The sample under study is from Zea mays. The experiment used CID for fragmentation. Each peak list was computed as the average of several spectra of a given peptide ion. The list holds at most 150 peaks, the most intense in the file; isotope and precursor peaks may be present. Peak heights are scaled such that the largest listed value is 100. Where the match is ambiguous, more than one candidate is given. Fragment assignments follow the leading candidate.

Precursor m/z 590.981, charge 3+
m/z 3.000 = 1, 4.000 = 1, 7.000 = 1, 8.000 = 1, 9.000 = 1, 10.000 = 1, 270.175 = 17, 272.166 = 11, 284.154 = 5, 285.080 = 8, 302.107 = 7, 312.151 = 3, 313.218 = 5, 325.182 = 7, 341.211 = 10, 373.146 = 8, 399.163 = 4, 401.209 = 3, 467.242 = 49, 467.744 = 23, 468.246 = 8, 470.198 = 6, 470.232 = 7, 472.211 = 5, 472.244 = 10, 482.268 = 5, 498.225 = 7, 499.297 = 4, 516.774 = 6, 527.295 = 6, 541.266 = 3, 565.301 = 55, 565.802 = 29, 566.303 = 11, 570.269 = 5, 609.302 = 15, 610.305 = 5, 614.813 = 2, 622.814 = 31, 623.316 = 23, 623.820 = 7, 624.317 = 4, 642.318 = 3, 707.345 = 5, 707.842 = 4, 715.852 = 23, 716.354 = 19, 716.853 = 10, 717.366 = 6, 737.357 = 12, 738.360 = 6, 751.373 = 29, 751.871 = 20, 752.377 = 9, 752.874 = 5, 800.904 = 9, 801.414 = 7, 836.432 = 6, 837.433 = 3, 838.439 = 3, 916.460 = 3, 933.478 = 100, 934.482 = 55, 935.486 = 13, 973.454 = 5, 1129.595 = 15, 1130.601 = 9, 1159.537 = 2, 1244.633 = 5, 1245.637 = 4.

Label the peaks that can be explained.
ion	m/z
y2 +PR	272.166
y3 +E	401.209
y4 +A	472.244
y5 +H	609.302
y6 +Q	737.357
y7 +V	836.432
y8 +P	933.478
y8^2	467.242
y9^2 +V	516.774
y10 +P	1129.595
y10^2	565.301
y11 +D	1244.633
y11^2	622.814
y12^2 +W	715.852
y13^2 +A	751.373
y14^2 +V	800.904
b3 +GLV	270.175
b4 +A	341.211
b5 +W	527.295
b6 +D	642.318
b8 +PV	838.439
y8-NH3	916.460
y12-NH3^2	707.345
a4	313.218
a5	499.297
internal WD	302.107
internal DPV	312.151
internal PVQ	325.182
internal AWD	373.146
internal WDP	399.163
internal AWDP	470.198
internal VAWD	472.211
internal WDPV	498.225
y8^2 isotope	467.744
y8^2 2nd isotope	468.246
y10^2 isotope	565.802
y10^2 2nd isotope	566.303
y5 isotope	610.305
y11^2 isotope	623.316
y11^2 2nd isotope	623.820
y11^2 3rd isotope	624.317
y12-NH3^2 isotope	707.842
y12^2 isotope	716.354
y12^2 2nd isotope	716.853
y12^2 3rd isotope	717.366
y6 isotope	738.360
y13^2 isotope	751.871
y13^2 2nd isotope	752.377
y13^2 3rd isotope	752.874
y14^2 isotope	801.414
y7 isotope	837.433
y8 isotope	934.482
y8 2nd isotope	935.486
y10 isotope	1130.601
y11 isotope	1245.637

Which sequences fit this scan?
1. GLVAWDPVPVQHAEPR, near certain, 99%

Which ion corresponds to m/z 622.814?
The ion y11^2 gives the peak at m/z 622.814; it corresponds to the last 11 residues (DPVPVQHAEPR), charge 2+.

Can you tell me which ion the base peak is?
m/z 933.478, ion y8, the last 8 residues (PVQHAEPR), charge 1+.